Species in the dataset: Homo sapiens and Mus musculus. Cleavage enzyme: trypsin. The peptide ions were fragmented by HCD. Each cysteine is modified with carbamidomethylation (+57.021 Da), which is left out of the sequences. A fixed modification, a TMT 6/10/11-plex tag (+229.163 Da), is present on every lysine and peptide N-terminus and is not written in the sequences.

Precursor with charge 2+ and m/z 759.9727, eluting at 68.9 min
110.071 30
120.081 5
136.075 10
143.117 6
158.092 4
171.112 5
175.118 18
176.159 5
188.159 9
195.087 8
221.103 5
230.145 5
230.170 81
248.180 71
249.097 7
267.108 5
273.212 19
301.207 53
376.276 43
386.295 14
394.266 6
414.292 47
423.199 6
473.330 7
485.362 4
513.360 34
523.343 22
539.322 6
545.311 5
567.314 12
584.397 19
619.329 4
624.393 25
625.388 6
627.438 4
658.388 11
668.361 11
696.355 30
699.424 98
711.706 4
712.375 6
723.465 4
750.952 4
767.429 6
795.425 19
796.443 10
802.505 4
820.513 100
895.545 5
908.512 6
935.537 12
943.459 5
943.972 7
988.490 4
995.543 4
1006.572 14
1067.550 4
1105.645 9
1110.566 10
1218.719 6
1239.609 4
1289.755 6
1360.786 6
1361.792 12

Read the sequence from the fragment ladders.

The neutral mass of the precursor (m/z 759.9727, 2+) is 1517.931 Da.

y series read C-terminus first; origin at water plus a proton (19.018):
y1 376.276: +357.258 = K(+229.16)
y2 523.343: +147.067 = F
y3 624.393: +101.050 = T
y4 723.465: +99.072 = V
y5 820.513: +97.048 = P
y6 935.537: +115.024 = D
y7 1006.572: +71.035 = A
y8 1105.645: +99.073 = V
y9 1218.719: +113.074 = L/I
Remaining mass between the last y ion and MH+: 300.22 = A with the terminal +229.16

We read the b series from the N-terminus, starting from a proton (1.007):
b1 301.207: +300.200 = A with the terminal +229.16
b2 414.292: +113.085 = L/I
b3 513.360: +99.068 = V
b4 584.397: +71.037 = A
b5 699.424: +115.027 = D
b7 895.545: +196.121 = possibly P + V (order not shown)
From the last b ion to the whole peptide (MH+, less water): 605.38 = an unresolved gap

Peptide: AIVADPVTFK | calculated mass: 1517.922 Da. Note that the steps do not separate L from I.

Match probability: 0.90
Marked peaks: 120.081 [immonium F], 143.117 [int(VA-CO)], 171.112 [int(VA)], 230.170 [whole tag], 273.212 [a(1)], 301.207 [b(1)], 376.276 [y(1)], 386.295 [a(2)], 414.292 [b(2)], 485.362 [a(3)], 513.360 [b(3)], 523.343 [y(2)], 584.397 [b(4)], 624.393 [y(3)], 699.424 [b(5)], 723.465 [y(4)], 802.505 [y(5)-H2O], 820.513 [y(5)], 895.545 [b(7)], 935.537 [y(6)], 1006.572 [y(7)], 1105.645 [y(8)], 1218.719 [y(9)]